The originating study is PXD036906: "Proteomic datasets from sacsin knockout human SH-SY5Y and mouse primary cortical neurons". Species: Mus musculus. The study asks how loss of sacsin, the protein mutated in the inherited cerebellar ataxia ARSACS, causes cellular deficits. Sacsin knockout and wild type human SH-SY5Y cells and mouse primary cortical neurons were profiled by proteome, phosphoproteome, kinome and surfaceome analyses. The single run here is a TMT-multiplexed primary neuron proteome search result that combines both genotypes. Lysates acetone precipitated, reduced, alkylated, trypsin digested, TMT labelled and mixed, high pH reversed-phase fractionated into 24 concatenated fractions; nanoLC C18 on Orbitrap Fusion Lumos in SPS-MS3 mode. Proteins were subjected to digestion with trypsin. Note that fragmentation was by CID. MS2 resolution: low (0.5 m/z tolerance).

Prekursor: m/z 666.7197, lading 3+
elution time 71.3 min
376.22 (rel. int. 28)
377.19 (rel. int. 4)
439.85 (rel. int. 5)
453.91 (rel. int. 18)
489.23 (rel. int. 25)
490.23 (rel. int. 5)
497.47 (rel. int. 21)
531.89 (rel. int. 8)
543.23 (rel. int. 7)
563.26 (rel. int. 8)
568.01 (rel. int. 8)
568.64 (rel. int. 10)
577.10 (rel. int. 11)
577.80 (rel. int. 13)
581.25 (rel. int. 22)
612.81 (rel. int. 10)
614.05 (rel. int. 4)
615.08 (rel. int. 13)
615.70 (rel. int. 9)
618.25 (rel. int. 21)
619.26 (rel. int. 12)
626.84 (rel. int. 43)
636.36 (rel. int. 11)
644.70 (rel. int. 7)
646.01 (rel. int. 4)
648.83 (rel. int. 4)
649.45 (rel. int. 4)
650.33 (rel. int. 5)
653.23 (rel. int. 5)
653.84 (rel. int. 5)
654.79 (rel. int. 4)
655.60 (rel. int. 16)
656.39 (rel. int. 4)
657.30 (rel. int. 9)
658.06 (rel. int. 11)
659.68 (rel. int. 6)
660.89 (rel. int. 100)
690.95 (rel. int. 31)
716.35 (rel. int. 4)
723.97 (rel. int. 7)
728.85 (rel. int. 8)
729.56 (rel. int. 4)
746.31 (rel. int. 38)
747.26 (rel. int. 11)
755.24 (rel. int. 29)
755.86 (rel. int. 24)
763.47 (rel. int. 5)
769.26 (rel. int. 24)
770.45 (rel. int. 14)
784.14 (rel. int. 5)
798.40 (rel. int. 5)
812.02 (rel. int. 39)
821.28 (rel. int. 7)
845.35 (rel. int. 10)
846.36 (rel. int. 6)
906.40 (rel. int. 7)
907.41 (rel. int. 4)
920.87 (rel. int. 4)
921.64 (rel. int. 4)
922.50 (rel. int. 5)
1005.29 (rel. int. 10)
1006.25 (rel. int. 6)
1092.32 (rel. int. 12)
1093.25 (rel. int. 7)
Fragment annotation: {"y1": 376.22, "y1+i": 377.19, "b6(2+)": 453.91, "y2": 489.23, "y2+i": 490.23, "b7(2+)": 497.47, "b3": 543.23, "b8(2+)": 577.10, "y8(2+)": 615.08, "y3": 618.25, "b9(2+)": 626.84, "p-H2O(3+)": 660.89, "b10(2+)": 690.95, "y4": 746.31, "y4+i": 747.26, "b11(2+)": 755.24, "b5": 769.26, "b5+i": 770.45, "b12(2+)": 812.02, "y5": 845.35, "y5+i": 846.36, "b6": 906.40, "b6+i": 907.41, "y6": 1005.29, "y6+i": 1006.25, "y7": 1092.32, "y7+i": 1093.25}
Likeliest peptide: [TMT6plex]-ALELLHSC[Carbamidomethyl]VQELK[TMT6plex]
Estimated probability: 0.99
PTMs: a TMT 6/10/11-plex tag on the N-terminus, carbamidomethylation on C8 and a TMT 6/10/11-plex tag on K13 | Elemental formula: C83[13C]8H154N20[15N]2O25S | Calculated mass: 1997.1385 Da | Error: -0.6 ppm | Explained intensity: 66% | Bonds covered: 9 of 12 | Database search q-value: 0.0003 | Species: Mus musculus | Observed mass: 1997.137 Da | Stretches of unproven order: A1-E3